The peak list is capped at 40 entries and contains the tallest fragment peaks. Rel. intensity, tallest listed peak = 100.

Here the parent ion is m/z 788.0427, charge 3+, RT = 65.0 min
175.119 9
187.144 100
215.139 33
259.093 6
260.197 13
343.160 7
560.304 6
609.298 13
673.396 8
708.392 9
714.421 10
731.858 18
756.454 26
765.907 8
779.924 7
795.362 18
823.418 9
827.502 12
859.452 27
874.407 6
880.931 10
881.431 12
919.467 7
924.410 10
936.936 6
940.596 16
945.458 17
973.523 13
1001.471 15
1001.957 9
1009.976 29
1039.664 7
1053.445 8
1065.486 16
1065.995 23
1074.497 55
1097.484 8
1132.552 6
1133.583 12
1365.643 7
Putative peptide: TLEEEDDDAFKRQFSQYIK
Posterior probability: 90%
PTMs: none; Mass error: -2.6 ppm; Share of listed intensity explained: 57%; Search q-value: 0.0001
Ion assignments: 260.197 is y2+, 708.392 is y11++, 765.907 is y12++, 823.418 is y13++, 880.931 is y14++, 945.458 is y15++, 1009.976 is y16++, 1074.497 is y17++, 215.139 is b2+, 936.936 is y15-NH3++, 1001.471 is y16-NH3++, 1065.486 is y17-H2O++, 187.144 is a2+, 259.093 is EE internal, 881.431 is y14++ isotope, 1065.995 is y17-H2O++ isotope

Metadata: The sample material stems from Nasonia vitripennis. Cleavage enzyme: trypsin. MS instrument: Q Exactive HF.